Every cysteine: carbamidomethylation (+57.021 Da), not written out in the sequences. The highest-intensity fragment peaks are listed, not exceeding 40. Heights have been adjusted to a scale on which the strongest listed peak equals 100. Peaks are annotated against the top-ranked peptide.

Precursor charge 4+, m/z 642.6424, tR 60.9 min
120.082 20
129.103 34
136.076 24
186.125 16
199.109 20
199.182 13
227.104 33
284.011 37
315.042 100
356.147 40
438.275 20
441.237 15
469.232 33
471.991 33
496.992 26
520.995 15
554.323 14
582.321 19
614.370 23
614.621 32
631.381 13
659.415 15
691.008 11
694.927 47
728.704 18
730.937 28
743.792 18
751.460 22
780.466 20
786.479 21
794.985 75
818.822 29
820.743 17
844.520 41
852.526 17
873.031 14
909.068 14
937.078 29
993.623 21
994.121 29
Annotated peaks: 659.415 y11++, 694.927 y12++ +A, 794.985 y14++ +SI, 844.520 y15++ +V, 937.078 y17++ +GK, 993.623 y18++ +L, 786.479 y21+++ +EEI, 818.822 y22+++ +P, 614.370 y22++++, 469.232 b4, 582.321 b5 +I, 129.103 y1-H2O, 441.237 a4, 554.323 a5, 356.147 int. PEE, 136.076 imm Y, 614.621 y22++++ isotope, 994.121 y18++ isotope
Call: IPEEILGKVSIAVLRGLAYLREK - 0.90
Mods: none; Chemical formula: C118H203N31O32; Calculated monoisotopic mass: 2566.5210 Da; Precursor error: +7.6 ppm; Bonds covered: 9 of 22; Source protein: Dual specificity mitogen-activated protein kinase kinase 2 (MAP2K2, P36507); Order not fixed by the main ion series: G7-K8, S10-I11, V13-K23

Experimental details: The sample under study is from Homo sapiens. The proteins had been digested by trypsin. Fragmentation was done with HCD.